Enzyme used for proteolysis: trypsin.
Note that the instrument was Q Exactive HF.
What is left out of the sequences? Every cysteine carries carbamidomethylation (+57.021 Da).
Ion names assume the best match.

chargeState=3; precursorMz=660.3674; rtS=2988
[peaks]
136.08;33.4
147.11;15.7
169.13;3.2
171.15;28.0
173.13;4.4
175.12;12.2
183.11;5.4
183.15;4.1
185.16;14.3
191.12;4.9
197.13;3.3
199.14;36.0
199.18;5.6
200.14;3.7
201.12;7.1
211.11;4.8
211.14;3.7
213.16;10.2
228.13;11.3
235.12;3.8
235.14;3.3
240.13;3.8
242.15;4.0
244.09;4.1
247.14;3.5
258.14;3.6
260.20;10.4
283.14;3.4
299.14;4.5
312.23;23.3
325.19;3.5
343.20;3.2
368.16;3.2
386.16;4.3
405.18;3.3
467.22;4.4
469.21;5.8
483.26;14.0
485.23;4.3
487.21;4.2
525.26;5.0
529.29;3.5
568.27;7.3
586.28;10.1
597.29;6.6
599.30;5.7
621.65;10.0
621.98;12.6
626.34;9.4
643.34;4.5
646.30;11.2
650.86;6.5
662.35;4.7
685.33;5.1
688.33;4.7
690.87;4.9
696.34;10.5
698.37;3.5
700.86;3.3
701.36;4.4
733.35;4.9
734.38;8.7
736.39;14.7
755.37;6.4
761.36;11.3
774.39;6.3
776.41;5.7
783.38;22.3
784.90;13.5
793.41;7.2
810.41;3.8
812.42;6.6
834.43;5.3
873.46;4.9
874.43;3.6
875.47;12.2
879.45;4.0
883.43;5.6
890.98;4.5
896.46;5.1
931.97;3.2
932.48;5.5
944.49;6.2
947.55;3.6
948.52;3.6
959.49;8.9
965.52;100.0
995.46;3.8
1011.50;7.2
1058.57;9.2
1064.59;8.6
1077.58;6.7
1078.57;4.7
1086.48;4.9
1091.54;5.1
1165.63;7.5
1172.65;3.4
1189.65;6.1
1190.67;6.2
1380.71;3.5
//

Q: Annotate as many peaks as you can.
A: 171.15 a2, 175.12 y1, 199.14 b2, 312.23 b3, 483.26 y8²⁺, 626.34 y5, 662.35 y12²⁺, 690.87 y13²⁺, 734.38 y14²⁺, 755.37 y6, 784.90 y15²⁺, 834.43 y16²⁺, 890.98 y17²⁺, 965.52 y8, 1064.59 y9, 1165.63 y10, 1380.71 y13

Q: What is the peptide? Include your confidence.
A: VVLVTSGGTTVPLEHNTVR
Estimated probability: 99%
Alternatives: none close

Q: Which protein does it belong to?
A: DNA/pantothenate metabolism flavoprotein C-terminal domain-containing protein (A0A7M7QD47), residues 39 to 57.

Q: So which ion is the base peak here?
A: At m/z 965.52: y8, corresponding to the last 8 residues (PLEHNTVR), charge 1+.

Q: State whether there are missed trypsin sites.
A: None were missed.